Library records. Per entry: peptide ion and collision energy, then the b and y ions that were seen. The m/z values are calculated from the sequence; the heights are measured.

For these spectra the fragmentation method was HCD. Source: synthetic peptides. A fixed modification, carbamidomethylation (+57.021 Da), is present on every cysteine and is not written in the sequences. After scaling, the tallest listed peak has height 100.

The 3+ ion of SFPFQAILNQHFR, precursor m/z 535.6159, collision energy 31
814.432 Th, 100 "y6"
685.870 Th, 80 "y11++"
998.553 Th, 76 "y8"
701.348 Th, 69 "y5"
637.344 Th, 62 "y10++"
927.516 Th, 56 "y7"
563.809 Th, 48 "y9++"
459.246 Th, 41 "y3"
499.780 Th, 37 "y8++"
1126.612 Th, 34 "y9"
322.187 Th, 33 "y2"
235.108 Th, 30 "b2"
587.305 Th, 27 "y4"
407.720 Th, 24 "y6++"
175.119 Th, 17 "y1"
464.262 Th, 15 "y7++"
351.178 Th, 10 "y5++"
1273.680 Th, 7 "y10"
230.127 Th, 3 "y3++"
642.330 Th, 1 "b11++"

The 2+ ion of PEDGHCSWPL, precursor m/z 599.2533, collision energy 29
229.155 Th, 100 "y2"
969.352 Th, 34 "b8"
783.273 Th, 10 "b7"
485.180 Th, 8 "b8++"
536.210 Th, 6 "b5"
696.241 Th, 6 "b6"
227.103 Th, 5 "b2"
392.140 Th, 5 "b7++"
415.234 Th, 4 "y3"
971.404 Th, 3 "y8"
533.706 Th, 2 "b9++"
342.130 Th, 2 "b3"
1100.447 Th, 2 "y9"
348.624 Th, 1 "b6++"
399.151 Th, 1 "b4"
856.377 Th, 1 "y7"

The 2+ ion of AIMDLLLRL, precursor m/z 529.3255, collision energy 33
873.523 Th, 100 "y7"
742.482 Th, 46 "y6"
627.455 Th, 36 "y5"
185.128 Th, 26 "b2"
514.371 Th, 19 "y4"
401.287 Th, 16 "y3"
132.102 Th, 9 "y1"
288.203 Th, 5 "y2"